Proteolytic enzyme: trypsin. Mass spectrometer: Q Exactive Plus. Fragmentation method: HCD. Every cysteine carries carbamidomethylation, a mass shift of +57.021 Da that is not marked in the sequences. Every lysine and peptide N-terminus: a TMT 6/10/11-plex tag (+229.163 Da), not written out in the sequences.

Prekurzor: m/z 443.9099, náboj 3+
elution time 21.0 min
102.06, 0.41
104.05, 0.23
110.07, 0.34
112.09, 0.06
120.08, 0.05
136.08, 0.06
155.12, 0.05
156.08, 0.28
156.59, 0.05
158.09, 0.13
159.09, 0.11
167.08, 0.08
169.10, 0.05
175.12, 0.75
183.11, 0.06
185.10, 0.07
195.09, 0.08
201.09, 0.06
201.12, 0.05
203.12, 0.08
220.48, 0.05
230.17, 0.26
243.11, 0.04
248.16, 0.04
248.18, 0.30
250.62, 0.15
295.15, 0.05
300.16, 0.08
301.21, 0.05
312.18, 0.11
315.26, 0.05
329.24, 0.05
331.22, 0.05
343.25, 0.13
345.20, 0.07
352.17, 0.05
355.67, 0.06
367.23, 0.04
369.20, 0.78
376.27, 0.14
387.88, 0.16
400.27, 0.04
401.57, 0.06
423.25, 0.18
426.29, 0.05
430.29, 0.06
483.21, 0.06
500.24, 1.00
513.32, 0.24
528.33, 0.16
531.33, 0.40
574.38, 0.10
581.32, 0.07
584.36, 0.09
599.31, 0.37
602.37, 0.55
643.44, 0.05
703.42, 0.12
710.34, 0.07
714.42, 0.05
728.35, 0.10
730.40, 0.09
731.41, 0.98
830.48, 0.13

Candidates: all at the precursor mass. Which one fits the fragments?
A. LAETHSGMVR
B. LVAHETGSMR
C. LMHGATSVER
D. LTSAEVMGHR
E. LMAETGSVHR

Option D, LTSAEVMGHR. Matches (b and y ions) = 3 for A, 2 for B, 2 for C, 15 for D and 4 for E.

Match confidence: 0.99
Peak annotations: {"102.06": "imm(E)", "104.05": "imm(M)", "110.07": "imm(H)", "112.09": "imm(R-17)", "156.59": "y2(2+)", "158.09": "y1-17", "175.12": "y1", "185.10": "y3(2+)", "195.09": "internal GH", "201.09": "internal AE", "230.17": "whole tag", "250.62": "y4(2+)", "295.15": "y2-17", "300.16": "y5(2+)", "312.18": "y2", "315.26": "a1", "343.25": "b1", "352.17": "y3-17", "355.67": "y6-18(2+)", "369.20": "y3", "426.29": "b2-18", "483.21": "y4-17", "500.24": "y4", "513.32": "b3-18", "531.33": "b3", "574.38": "a4", "584.36": "b4-18", "599.31": "y5", "602.37": "b4", "703.42": "a5", "710.34": "y6-18", "728.35": "y6", "731.41": "b5", "830.48": "b6"}